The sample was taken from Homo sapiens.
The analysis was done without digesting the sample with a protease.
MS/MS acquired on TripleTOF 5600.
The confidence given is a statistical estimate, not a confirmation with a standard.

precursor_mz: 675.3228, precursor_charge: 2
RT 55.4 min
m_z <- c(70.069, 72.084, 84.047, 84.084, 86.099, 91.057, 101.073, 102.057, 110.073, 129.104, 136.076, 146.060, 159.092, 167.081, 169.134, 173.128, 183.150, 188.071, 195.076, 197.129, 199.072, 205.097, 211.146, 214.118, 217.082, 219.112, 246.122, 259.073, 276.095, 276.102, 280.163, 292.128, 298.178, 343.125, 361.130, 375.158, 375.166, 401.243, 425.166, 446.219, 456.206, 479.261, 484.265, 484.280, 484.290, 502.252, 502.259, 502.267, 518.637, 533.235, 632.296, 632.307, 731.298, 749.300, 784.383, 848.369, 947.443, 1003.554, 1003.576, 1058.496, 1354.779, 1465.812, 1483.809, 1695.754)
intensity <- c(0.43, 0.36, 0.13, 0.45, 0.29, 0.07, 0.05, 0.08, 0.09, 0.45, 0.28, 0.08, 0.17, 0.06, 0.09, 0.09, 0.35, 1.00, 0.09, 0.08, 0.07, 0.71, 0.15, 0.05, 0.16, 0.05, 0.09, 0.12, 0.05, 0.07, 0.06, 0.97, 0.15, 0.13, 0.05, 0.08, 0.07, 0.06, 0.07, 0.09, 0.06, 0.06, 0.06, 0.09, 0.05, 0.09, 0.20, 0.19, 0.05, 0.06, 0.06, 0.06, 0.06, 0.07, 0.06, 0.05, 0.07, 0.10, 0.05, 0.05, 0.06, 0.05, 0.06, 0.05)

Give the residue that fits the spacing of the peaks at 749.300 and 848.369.
The match is valine (V): gap 99.069, residue mass 99.068.

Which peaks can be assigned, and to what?
205.10 = y1 +W; 292.13 = y2 +S; 502.27 = y4 +PI; 217.08 = b2 +SE; 361.13 = b4 +SG; 749.30 = b7 +IQM[+15.9949]; 848.37 = b8 +V; 484.27 = y4-H2O; 199.07 = b2-H2O; 343.13 = b4-H2O; 456.21 = b5-H2O; 731.30 = b7-H2O; 784.38 = b8-CH4SO; 375.17 = internal QM[+15.9949]V; 86.10 = L/I immonium; 159.09 = W immonium

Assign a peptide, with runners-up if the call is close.
SESGIQM[+15.9949]VPISW (almost certain)

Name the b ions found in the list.
b2, b4, b7 and b8.

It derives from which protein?
Exosome complex component CSL4 (EXOSC1, Q9Y3B2), residues 158 to 169.

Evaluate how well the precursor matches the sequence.
Calculated m/z: 675.3239; error: -1.7 ppm.

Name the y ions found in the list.
y1, y2 and y4.